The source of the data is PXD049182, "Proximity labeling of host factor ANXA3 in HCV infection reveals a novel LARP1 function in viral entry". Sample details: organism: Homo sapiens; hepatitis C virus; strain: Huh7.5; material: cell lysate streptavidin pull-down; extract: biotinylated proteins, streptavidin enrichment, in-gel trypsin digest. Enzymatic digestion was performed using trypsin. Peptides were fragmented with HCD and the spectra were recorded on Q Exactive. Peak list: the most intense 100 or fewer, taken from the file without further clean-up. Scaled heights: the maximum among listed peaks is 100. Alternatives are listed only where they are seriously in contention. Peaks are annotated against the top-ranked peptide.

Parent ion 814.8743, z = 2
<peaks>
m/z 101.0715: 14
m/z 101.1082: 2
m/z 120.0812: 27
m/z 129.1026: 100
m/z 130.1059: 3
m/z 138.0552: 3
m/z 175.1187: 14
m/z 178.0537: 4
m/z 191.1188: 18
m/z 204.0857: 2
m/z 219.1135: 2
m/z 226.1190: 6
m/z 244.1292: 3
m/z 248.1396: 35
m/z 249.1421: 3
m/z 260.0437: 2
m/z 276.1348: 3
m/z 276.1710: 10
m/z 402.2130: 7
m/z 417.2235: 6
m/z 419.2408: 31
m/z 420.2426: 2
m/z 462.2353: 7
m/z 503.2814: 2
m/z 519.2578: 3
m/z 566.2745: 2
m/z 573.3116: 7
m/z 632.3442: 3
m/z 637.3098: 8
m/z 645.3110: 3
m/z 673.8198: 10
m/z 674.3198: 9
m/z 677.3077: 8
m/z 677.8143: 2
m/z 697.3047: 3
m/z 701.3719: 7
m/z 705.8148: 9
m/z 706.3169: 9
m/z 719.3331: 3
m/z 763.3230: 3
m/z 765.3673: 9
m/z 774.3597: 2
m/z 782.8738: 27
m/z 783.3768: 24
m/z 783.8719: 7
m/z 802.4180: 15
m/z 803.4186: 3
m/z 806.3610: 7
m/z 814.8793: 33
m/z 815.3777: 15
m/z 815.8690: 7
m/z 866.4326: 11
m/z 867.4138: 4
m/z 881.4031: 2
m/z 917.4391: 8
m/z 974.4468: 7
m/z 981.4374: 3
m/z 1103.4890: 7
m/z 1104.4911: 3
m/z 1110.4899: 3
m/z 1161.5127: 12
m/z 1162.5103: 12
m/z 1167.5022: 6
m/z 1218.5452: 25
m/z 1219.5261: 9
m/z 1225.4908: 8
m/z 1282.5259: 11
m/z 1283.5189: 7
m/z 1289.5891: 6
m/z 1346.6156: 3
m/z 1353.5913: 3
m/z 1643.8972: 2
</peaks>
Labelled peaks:
175.12,y1 +R
419.24,y3 +PF
566.27,y4 +M(+15.99)
637.31,y5 +A
765.37,y6 +Q
866.43,y7 +T
981.44,y8 +D
1167.50,y9 +E(+57.02)
1282.53,y10 +D
705.81,y11 2+ +K
219.11,b2 +AF
462.24,b4 +KD
763.32,b6 +E(+57.02)D
402.21,y3-NH3
573.31,y5-CH4SO
701.37,y6-CH4SO
802.42,y7-CH4SO
917.44,y8-CH4SO
673.82,y11-CH4SO 2+
697.30,y11-NH3 2+
191.12,a2
782.87,p-CH4SO 2+
806.36,p-NH3 2+
101.07,imm Q
101.11,imm K
120.08,imm F
420.24,y3 isotope
674.32,y11-CH4SO 2+ isotope
706.32,y11 2+ isotope
783.38,p-CH4SO 2+ isotope
783.87,p-CH4SO 2+ 2nd isotope
803.42,y7-CH4SO isotope
1283.52,y10 isotope
Candidates:
* AFKDE(+57.02)DTQAM(+15.99)PFR 0.55
* AFKD(+57.02)EDTQAM(+15.99)PFR 0.10
* AFKDED(+57.02)TQAM(+15.99)PFR 0.05
* another sequence or form 0.30
Localization is not certain.